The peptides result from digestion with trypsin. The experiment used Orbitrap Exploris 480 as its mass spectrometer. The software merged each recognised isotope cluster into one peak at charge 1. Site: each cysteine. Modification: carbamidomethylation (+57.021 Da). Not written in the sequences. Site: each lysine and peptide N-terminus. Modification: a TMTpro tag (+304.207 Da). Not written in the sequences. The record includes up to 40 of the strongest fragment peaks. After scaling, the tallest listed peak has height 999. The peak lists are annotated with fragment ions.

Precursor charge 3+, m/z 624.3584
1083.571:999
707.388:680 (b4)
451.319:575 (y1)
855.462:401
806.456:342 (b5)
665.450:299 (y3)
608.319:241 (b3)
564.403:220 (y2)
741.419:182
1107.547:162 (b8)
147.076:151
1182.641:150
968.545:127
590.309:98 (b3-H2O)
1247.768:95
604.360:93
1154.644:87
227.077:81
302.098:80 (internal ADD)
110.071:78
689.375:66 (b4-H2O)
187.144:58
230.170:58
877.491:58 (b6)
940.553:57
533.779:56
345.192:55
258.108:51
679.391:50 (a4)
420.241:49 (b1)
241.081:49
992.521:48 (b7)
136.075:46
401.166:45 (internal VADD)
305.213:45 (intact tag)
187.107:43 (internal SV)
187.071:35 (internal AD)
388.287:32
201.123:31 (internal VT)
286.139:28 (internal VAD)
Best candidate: DTSVVADDVTIK
Posterior probability: 0.99
Next best: none
Precursor error: -0.6 ppm
Backbone bonds with an ion: 10 of 11